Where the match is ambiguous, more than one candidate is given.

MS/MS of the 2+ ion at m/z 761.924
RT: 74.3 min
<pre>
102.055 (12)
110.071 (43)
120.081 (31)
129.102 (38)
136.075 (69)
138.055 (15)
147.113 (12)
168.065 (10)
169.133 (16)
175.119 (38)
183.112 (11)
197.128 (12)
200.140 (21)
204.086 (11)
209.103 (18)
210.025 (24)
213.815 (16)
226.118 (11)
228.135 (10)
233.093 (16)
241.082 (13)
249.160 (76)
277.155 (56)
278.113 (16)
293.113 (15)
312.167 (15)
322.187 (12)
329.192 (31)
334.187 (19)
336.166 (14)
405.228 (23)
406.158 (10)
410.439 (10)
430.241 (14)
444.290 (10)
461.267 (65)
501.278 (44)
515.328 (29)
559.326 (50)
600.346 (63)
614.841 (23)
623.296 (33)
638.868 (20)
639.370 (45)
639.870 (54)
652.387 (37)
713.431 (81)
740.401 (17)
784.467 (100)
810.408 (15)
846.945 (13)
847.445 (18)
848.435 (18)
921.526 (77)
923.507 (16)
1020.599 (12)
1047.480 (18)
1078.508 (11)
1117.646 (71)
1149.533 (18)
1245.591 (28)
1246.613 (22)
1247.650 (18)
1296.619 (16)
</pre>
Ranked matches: {"LYEPVHAIVATPGR": "99%"}
Calculated monoisotopic mass: 1521.8304 Da; Explained intensity: 60%; Bond coverage: 11 of 13; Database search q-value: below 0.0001; Source protein: RNA helicase (DPMN_150876, A0A9D4J6E5); Precursor neutral mass: 1521.833 Da; Order taken from the database: L1-Y2, P12-G13
Peak assignments: 102.055 imm(E), 110.071 imm(H), 136.075 imm(Y), 169.133 int. PV-CO, 175.119 y1, 197.128 int. PV, 209.103 int. HA, 249.160 a2, 277.155 b2, 293.113 int. YE, 312.167 y3-NH3, 322.187 int. HAI, 329.192 y3, 334.187 int. PVH, 405.228 int. PVHA, 430.241 y4, 461.267 y9(2+), 501.278 y5, 559.326 y11(2+), 600.346 y6, 614.841 y12-H2O(2+), 713.431 y7, 784.467 y8, 810.408 b7, 921.526 y9, 923.507 b8, 1020.599 y10, 1117.646 y11

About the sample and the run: Organism of origin: Dreissena rostriformis bugensis. Sample conditions: material: digestive gland. Proteolysis was carried out with trypsin. The spectra were recorded on Q Exactive HF-X.